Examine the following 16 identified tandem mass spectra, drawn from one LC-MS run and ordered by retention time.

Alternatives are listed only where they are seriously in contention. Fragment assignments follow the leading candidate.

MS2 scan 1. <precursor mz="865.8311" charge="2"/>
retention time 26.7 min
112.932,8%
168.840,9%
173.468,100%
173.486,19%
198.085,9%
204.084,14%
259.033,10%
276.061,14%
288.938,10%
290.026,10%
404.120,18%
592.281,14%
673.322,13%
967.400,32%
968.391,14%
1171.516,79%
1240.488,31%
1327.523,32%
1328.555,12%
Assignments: y5 = 592.281, y9 = 967.400, y12 +GSE = 1240.488, y13 +S = 1327.523, b2 +C(cam)D = 276.061, b3 +Q = 404.120
Match: C(cam)DQSGSEGC(cam)SATGVC(cam)R 0.90

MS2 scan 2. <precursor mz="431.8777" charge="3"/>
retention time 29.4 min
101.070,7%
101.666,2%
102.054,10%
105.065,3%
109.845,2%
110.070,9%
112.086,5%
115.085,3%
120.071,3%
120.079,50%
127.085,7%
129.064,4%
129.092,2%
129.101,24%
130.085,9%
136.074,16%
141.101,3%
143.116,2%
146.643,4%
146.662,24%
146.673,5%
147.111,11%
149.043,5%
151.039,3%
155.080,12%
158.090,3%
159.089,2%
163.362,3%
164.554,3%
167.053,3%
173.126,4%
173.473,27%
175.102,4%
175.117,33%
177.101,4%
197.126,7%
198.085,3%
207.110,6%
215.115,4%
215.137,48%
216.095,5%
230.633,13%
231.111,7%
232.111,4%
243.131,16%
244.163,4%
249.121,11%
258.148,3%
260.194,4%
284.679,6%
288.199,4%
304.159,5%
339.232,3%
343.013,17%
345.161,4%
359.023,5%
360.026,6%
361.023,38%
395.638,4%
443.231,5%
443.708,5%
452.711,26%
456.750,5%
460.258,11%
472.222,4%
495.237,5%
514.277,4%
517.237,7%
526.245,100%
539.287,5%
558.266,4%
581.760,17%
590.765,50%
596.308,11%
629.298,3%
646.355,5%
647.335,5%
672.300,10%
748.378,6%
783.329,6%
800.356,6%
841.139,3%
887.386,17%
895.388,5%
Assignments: y1 +R = 175.117, y2 +E = 304.159, y3 +R = 460.258, y3++ = 230.633, y7++ = 452.711, y8++ +F = 526.245, y9++ +E = 590.765, b2 +LE = 243.131, y1-NH3 = 158.090, y3-NH3 = 443.231, y5-NH3 = 672.300, y6-NH3 = 800.356, y7-NH3 = 887.386, y7-H2O++ = 443.708, y8-H2O++ = 517.237, y9-H2O++ = 581.760, a2 = 215.137, int SQ-H2O = 198.085, int SQ = 216.095, imm Q = 101.070, imm E = 102.054, imm R-NH3 = 112.086, imm F = 120.079
Match: LEFSQNDRER 0.99

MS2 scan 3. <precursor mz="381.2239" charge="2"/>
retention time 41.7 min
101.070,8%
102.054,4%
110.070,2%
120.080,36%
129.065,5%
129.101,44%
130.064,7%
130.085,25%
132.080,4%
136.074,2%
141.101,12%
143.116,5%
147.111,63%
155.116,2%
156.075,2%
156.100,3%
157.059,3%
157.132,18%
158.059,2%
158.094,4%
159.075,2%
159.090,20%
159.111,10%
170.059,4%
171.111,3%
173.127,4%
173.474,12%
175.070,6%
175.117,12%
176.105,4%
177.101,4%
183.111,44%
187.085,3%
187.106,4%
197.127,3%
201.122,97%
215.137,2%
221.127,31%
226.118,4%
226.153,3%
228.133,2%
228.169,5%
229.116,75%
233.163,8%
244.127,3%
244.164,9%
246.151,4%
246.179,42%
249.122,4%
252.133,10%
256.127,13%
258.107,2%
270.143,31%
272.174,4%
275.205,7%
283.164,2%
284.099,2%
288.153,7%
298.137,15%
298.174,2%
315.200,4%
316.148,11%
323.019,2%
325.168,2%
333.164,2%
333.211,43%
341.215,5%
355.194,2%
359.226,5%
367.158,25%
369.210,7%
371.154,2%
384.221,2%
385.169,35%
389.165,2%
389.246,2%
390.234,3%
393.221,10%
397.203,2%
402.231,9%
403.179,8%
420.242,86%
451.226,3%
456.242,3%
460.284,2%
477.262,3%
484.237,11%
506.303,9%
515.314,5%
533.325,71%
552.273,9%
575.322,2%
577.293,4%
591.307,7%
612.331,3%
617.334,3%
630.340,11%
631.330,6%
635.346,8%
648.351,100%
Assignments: y1 +K = 147.111, y2 +V = 246.179, y3 +S = 333.211, y4 +S = 420.242, y5 +I = 533.325, y6 +D = 648.351, b2 +LD = 229.116, y1-H2O = 129.101, y1-NH3 = 130.085, y2-H2O = 228.169, y3-H2O = 315.200, y4-H2O = 402.231, y5-H2O = 515.314, y6-H2O = 630.340, y6-NH3 = 631.330, a2 = 201.122, int SS-H2O = 157.059, int SV-CO = 159.111, int SS = 175.070, int SV = 187.106, int ISS-H2O = 270.143, int ISS = 288.153, int DIS-H2O = 298.137, int DIS = 316.148, int DISS = 403.179
Match: LDISSVK 0.90; or LDLSSVK 0.05

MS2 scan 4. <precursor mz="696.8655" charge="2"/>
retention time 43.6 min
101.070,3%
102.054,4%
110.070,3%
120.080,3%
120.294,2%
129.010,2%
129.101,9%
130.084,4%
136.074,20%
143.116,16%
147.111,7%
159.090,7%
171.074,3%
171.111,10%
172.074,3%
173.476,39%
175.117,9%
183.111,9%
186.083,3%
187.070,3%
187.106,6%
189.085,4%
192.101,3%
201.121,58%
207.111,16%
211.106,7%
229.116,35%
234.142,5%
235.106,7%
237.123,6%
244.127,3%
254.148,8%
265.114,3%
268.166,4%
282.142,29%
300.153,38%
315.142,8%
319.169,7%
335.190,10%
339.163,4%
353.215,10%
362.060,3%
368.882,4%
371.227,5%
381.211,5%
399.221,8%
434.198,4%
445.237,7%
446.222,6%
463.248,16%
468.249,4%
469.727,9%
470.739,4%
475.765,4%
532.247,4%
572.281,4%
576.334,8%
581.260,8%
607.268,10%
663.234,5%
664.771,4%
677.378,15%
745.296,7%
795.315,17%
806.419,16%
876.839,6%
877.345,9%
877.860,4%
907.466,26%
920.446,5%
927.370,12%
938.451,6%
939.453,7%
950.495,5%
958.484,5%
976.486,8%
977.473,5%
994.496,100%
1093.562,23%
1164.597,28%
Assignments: y1 +K = 147.111, y2 +S = 234.142, y3 +T = 335.190, y4 +Q = 463.248, y5 +L = 576.334, y6 +T = 677.378, y7 +E = 806.419, y8 +T = 907.466, y9 +S = 994.496, y10 +V = 1093.562, y11 +A = 1164.597, b2 +EV = 229.116, b3 +A = 300.153, b4 +V = 399.221, y1-H2O = 129.101, y1-NH3 = 130.084, y4-H2O = 445.237, y4-NH3 = 446.222, y9-H2O = 976.486, y9-NH3 = 977.473, b2-H2O = 211.106, b3-H2O = 282.142, b4-H2O = 381.211, a1 = 102.054, a2 = 201.121, a4 = 371.227, int VA-CO = 143.116, int ST-H2O = 171.074, int VA = 171.111, int VS = 187.106, int ST = 189.085, imm Q = 101.070
Match: EVAVSTETLQTSK 0.99

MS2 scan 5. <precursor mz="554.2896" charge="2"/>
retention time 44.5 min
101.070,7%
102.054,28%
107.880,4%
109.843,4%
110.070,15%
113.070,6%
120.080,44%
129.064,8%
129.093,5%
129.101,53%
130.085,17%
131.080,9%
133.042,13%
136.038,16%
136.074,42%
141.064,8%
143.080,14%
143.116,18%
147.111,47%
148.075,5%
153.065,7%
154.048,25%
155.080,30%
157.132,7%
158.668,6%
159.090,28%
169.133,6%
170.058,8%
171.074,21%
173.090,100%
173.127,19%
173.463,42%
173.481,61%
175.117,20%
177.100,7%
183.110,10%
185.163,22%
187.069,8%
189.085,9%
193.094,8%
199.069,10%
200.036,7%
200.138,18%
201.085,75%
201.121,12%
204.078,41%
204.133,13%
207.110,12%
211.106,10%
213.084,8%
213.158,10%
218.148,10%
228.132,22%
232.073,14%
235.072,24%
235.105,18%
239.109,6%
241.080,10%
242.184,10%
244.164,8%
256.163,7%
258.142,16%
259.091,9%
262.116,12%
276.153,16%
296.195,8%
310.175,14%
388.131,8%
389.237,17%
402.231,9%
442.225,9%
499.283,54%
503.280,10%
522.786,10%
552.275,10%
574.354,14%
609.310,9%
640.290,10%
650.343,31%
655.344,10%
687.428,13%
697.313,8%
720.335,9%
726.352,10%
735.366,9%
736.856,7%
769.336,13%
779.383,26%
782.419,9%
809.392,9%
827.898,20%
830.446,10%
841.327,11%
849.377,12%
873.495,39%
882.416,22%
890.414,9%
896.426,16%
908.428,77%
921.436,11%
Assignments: y1 +K = 147.111, y2 +A = 218.148, y6 = 574.354, y7 +I = 687.428, y9 +GE = 873.495, b2 +SM(ox) = 235.072, b9 = 890.414, y1-H2O = 129.101, y1-NH3 = 130.085, y2-H2O = 200.138, y2-NH3 = 201.121, b2-CH4SO = 171.074, imm E = 102.054
Match: SM(ox)GEIAALTAK 0.90
Likely co-fragmented peptide: AEEEFNIEK [z=2] - b2 = 201.085, y2 = 276.153, y3 = 389.237, y4 = 503.280, y5 = 650.343, y6 = 779.383, y7 = 908.428

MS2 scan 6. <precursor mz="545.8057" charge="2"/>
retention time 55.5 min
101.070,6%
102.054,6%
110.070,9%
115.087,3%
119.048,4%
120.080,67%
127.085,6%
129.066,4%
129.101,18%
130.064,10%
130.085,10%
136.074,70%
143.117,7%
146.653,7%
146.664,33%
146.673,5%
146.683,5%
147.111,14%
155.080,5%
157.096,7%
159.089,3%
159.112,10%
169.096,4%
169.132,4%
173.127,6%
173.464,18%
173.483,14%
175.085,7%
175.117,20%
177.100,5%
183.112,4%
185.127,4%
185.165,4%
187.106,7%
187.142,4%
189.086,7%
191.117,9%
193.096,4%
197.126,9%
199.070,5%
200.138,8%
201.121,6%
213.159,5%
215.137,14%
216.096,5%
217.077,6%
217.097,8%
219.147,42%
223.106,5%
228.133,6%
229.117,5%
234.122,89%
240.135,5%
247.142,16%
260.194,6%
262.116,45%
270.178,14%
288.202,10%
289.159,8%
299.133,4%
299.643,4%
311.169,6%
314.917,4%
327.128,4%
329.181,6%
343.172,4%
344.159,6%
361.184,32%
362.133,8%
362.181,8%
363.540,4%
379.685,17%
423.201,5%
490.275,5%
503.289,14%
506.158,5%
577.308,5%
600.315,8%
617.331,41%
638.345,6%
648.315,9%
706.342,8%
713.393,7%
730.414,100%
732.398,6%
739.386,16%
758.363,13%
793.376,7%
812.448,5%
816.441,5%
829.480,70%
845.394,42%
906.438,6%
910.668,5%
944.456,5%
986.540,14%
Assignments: y1 +R = 175.117, y2 +N = 289.159, y4 +TI = 503.289, y5 +N = 617.331, y6 +I = 730.414, y7 +V = 829.480, b2 +NF = 262.116, b3 +V = 361.184, y6-NH3 = 713.393, y7-NH3 = 812.448, b3-H2O = 343.172, b3-NH3 = 344.159, a2 = 234.122, int VI-CO = 185.165, int TI-CO = 187.142, int TI-H2O = 197.126, int IN-CO = 200.138, int VI = 213.159, int TI = 215.137, int NT = 216.096, int FV-CO = 219.147, int IN = 228.133, int FV = 247.142, int INT-H2O = 311.169, int INT = 329.181, imm F = 120.080
Match: NFVINTINR 0.99

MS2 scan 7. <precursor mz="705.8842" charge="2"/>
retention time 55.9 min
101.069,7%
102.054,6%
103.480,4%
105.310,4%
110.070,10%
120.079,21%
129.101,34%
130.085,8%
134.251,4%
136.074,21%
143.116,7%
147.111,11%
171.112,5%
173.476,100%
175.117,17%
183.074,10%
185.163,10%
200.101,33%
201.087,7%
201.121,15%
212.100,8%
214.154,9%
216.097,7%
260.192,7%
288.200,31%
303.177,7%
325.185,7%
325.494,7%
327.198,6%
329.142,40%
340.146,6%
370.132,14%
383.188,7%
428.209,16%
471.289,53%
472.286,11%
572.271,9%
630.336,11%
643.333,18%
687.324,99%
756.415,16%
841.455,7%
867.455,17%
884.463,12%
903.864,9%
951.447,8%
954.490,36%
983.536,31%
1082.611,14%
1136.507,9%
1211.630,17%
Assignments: y1 +K = 147.111, y2 +I = 260.192, y4 +PN = 471.289, y6 +GD = 643.333, y7 +L = 756.415, y8 +Q = 884.463, y9 +V = 983.536, y10 +V = 1082.611, y11 +E = 1211.630, b2 +AQ = 200.101, b3 +E = 329.142, b4 +V = 428.209, y1-H2O = 129.101, y1-NH3 = 130.085, y8-NH3 = 867.455, b2-NH3 = 183.074, int PNI = 325.185, int VVQ = 327.198, int LGDP = 383.188, imm Q = 101.069, imm E = 102.054
Match: AQEVVQLGDPNIK 0.99

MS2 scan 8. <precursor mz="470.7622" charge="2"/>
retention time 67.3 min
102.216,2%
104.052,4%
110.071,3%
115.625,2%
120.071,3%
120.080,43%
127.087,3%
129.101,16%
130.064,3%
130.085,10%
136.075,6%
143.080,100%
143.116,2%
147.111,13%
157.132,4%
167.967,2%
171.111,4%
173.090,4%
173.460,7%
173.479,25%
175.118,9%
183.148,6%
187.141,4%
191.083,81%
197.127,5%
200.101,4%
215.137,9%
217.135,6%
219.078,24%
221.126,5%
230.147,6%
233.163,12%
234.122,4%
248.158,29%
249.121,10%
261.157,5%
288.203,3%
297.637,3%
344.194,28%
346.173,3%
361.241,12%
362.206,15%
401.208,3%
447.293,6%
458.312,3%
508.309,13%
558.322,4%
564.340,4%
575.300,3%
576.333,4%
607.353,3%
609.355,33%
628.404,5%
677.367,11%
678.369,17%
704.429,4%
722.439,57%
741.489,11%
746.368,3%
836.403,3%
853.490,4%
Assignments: y1 +K = 147.111, y2 +T = 248.158, y3 +I = 361.241, y4 +F = 508.309, y5 +T = 609.355, y6 +L = 722.439, b2 +SM = 219.078, y1-H2O = 129.101, y1-NH3 = 130.085, y2-H2O = 230.147, y6-H2O = 704.429, a2 = 191.083, int LT-CO = 187.141, int LT-H2O = 197.127, int LT = 215.137, int TF-CO = 221.126, int FI-CO = 233.163, int TF = 249.121, int FI = 261.157, int LTF-H2O = 344.194, int LTF = 362.206, imm M = 104.052, imm F = 120.080
Match: SMLTFITK 0.99

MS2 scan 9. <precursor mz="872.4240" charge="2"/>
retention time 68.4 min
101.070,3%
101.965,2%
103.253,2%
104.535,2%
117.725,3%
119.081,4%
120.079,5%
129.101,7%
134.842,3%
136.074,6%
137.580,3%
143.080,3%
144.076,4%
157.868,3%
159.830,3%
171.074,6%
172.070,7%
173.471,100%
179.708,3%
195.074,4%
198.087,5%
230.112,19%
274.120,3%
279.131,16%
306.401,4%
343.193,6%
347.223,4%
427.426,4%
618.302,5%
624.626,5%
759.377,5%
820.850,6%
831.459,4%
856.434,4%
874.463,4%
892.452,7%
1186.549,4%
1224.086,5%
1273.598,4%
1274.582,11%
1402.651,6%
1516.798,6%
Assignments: y3 +LSK = 347.223, y8 = 892.452, y10 +MY = 1186.549, y11 +S = 1273.598, b2 +TQ = 230.112, b3 +L = 343.193, y1-H2O = 129.101, imm Q = 101.070, imm Y = 136.074
Match: TQLQSMYSEDTLLSK 0.90

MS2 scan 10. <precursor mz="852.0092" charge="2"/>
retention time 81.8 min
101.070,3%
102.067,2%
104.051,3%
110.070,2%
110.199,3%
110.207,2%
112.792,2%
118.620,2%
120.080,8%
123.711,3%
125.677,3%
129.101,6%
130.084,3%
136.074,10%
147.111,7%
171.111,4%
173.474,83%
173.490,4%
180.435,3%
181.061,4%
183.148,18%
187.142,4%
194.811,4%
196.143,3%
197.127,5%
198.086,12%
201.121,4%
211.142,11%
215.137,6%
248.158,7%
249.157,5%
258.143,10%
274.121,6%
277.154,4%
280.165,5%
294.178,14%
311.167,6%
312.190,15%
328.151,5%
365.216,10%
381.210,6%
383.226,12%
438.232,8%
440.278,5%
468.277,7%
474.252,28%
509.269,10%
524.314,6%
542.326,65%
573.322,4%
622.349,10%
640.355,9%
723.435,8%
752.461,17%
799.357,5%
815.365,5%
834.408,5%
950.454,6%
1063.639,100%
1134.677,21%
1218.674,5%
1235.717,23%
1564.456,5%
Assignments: y1 +K = 147.111, y5 = 542.326, y7 +PI = 752.461, y10 +PLT = 1063.639, y11 +A = 1134.677, y12 +T = 1235.717, y14++ +PI = 723.435, b2 +LG = 171.111, b3 +S = 258.143, b5 +PI = 468.277, b7 +TA = 640.355, y1-H2O = 129.101, y1-NH3 = 130.084, b7-H2O = 622.349, int PI-CO = 183.148, int IT-CO = 187.142, int IT-H2O = 197.127, int PI = 211.142, int IT = 215.137, int PIT-H2O = 294.178, int PIT = 312.190, int PIPG = 365.216, int PITA = 383.226, imm Q = 101.070
Match: LGSPITAPLTPIPGLQK 0.99

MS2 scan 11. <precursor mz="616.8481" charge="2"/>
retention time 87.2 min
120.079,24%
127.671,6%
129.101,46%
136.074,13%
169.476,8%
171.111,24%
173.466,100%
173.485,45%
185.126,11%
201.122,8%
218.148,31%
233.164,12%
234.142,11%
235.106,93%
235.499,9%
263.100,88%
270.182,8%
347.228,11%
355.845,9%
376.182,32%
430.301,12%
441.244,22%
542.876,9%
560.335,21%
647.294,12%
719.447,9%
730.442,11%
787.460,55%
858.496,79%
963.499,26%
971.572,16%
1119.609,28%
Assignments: y2 +KA = 218.148, y4 +LV = 430.301, y7 +FAA = 719.447, y9 +DE = 963.499, y11 +GV = 1119.609, b2 +IG = 171.111, b3 +V = 270.182, y2-NH3 = 201.122, imm F = 120.079
Match: IGVDEFAALVKA 0.99
Likely co-fragmented peptide: DFLAGGIAAAISK [z=2] - y2 = 234.142, b2 = 263.100, y3 = 347.228, b3 = 376.182, y6 = 560.335, y8 = 730.442, y9 = 787.460, y10 = 858.496

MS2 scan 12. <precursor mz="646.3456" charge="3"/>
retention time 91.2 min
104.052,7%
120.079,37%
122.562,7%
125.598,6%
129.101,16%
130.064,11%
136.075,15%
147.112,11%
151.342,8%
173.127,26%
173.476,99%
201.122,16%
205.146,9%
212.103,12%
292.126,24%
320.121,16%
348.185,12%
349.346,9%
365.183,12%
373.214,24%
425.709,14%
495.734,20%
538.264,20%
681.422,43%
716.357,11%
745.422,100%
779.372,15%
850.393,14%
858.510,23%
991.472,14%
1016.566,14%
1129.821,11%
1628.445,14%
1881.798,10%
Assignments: y1 +K = 147.112, y3 +M(ox)A = 365.183, y7 = 745.422, y7++ = 373.214, y8 +L = 858.510, y10 +SA = 1016.566, b3 +YAI = 348.185, b7 = 779.372, b8 +A = 850.393, y1-H2O = 129.101, y2-NH3 = 201.122, y7-CH4SO = 681.422, imm M = 104.052, imm Y = 136.075
Match: YAIC(cam)SALAASALPALVM(ox)AK 0.90

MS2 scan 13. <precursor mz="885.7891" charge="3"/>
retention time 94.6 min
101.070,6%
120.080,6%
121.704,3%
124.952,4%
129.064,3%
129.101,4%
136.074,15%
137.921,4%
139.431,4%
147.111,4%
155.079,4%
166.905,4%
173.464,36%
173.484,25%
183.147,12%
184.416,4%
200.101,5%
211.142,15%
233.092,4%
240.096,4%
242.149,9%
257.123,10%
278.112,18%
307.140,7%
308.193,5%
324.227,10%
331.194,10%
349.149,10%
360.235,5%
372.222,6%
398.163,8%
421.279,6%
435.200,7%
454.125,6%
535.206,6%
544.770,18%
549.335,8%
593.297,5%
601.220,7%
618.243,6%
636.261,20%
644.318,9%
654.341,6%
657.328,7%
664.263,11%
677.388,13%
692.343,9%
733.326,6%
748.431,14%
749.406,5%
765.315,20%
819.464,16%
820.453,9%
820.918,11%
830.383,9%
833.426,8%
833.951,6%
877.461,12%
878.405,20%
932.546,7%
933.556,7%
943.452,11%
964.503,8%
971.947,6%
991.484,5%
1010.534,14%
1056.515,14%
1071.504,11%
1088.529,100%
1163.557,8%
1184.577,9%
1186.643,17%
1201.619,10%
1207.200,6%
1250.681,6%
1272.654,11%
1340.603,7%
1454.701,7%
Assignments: y1 +K = 147.111, y2 +C(cam) = 307.140, y3 +Q = 435.200, y5 +ND = 664.263, y6 +T = 765.315, y7 +L = 878.405, y8 +L = 991.484, y9 +P = 1088.529, y9++ = 544.770, y10 +L = 1201.619, y11 +A = 1272.654, y18++ = 1010.534, b2 +YN = 278.112, b3 +A = 349.149, b5 +AD = 535.206, b6 +T = 636.261, b7 +P = 733.326, b8 +P = 830.383, b9 +L = 943.452, b10 +L = 1056.515, b11 +Q = 1184.577, b14 +QAA = 1454.701, y1-H2O = 129.101, y9-NH3 = 1071.504, b6-H2O = 618.243, int PL-CO = 183.147, int QA = 200.101, int PL = 211.142, int LQ = 242.149, int QQ = 257.123, int PPL = 308.193, int PLL = 324.227, int PPLL = 421.279, int PPLLQ = 549.335, int PLLTND = 654.341, imm Q = 101.070, imm Y = 136.074
Match: YNAADTPPLLQQAALPLLTNDQC(cam)K 0.99

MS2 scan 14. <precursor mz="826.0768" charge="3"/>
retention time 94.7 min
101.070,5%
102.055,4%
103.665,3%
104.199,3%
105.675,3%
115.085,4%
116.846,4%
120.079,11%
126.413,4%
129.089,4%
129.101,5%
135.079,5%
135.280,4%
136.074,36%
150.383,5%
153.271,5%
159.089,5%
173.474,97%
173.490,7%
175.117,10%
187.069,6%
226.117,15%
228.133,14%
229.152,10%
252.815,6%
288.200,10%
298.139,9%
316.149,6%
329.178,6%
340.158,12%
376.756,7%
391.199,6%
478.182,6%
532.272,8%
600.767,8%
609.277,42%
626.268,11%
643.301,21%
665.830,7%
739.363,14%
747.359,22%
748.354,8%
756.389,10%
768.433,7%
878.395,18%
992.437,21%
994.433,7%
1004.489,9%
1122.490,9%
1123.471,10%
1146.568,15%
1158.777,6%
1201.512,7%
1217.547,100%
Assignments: y1 +R = 175.117, y2 +L = 288.200, y4 +DE = 532.272, y6 +SQ = 747.359, y7 +M = 878.395, y8 +N = 992.437, y10 +PQ = 1217.547, y10++ = 609.277, b2 +DA = 187.069, b6 = 643.301, b7 +I = 756.389, b10 +INY = 1146.568, y10-NH3++ = 600.767, b6-NH3 = 626.268, b7-NH3 = 739.363, int PQ = 226.117, int NL = 228.133, int TNL = 329.178, int PQN = 340.158, imm Q = 101.070, imm E = 102.055, imm Y = 136.074
Match: DAQTNLIINYLPQNMSQDELR 0.99

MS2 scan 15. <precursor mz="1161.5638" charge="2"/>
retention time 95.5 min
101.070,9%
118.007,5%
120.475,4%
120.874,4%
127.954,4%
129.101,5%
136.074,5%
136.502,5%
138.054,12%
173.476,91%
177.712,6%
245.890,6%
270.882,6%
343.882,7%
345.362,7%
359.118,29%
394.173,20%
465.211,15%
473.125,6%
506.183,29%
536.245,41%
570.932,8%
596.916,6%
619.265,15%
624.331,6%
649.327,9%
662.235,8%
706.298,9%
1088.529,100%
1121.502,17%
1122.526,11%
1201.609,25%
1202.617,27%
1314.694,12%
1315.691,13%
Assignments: y3 +C(cam)SK = 394.173, y4 +A = 465.211, y5 +A = 536.245, y6 +I = 649.327, y10 = 1088.529, y11 +L = 1201.609, y12 +L = 1314.694, b3 +DDQ = 359.118, b4 +F = 506.183, b5 +L = 619.265, b6 +S = 706.298, b10 = 1121.502, y1-H2O = 129.101, int PDNLIA = 624.331, imm Q = 101.070, y11 isotope = 1202.617, y12 isotope = 1315.691
Match: DDQFLSSSQLLPDNLIAAC(cam)SK 0.99

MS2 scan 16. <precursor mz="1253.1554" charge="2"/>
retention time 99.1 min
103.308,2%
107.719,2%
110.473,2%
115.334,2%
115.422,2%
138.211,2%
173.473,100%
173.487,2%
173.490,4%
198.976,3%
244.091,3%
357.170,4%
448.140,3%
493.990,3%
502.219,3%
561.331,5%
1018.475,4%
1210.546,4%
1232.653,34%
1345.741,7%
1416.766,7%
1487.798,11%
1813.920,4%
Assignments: y5 = 561.331, y11 = 1232.653, y12 +I = 1345.741, y13 +A = 1416.766, y14 +A = 1487.798, b2 +QD = 244.091, b3 +I = 357.170, b8 = 1018.475, b4-H2O = 502.219
Match: QDIYQEQLAAIPEFQGLGPLFK 0.90

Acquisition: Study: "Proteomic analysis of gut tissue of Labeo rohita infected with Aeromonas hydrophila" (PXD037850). The sample derives from Labeo rohita. Digestion was done with trypsin. Fragmentation: HCD; instrument: Orbitrap Fusion.